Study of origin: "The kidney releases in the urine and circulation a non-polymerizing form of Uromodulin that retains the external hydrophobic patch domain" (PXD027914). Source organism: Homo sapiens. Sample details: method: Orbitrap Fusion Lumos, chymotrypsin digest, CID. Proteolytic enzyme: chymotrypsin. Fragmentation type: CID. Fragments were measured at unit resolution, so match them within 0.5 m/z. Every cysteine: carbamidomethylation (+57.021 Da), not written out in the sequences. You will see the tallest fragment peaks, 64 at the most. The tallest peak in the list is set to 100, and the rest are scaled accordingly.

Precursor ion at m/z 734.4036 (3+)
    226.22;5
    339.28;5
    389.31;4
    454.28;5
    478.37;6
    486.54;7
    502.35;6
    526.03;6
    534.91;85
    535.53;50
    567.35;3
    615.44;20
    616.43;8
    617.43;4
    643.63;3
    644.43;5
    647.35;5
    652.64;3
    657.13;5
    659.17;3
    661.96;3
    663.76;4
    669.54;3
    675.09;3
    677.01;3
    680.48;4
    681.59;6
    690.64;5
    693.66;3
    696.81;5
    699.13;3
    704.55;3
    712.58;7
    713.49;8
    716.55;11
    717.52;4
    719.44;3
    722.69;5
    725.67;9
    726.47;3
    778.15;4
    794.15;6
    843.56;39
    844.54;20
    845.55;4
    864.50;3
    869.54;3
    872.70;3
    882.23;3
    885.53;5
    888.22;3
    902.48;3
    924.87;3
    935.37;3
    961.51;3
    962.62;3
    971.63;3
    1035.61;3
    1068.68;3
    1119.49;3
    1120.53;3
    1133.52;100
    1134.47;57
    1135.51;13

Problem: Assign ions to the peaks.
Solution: b10 = 1133.52 | y9++ = 534.91 | b10 13C = 1134.47 | y7 = 843.56 | y7 13C = 844.54 | y5 = 615.44 | y6-NH3 = 713.49 | y5 13C = 616.43 | y4 = 502.35 | b5 = 647.35 | y14++ = 778.15 | y3 = 389.31 | b8 = 961.51 | y8 = 971.63 | y9 = 1068.68 | b18++ = 1035.61

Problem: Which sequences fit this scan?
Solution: VFERDQSVGDPKIDLIRTL, 99%

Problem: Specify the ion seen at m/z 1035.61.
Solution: Peak at m/z 1035.61, assigned b18++: the first 18 residues (VFERDQSVGDPKIDLIRT), charge 2+.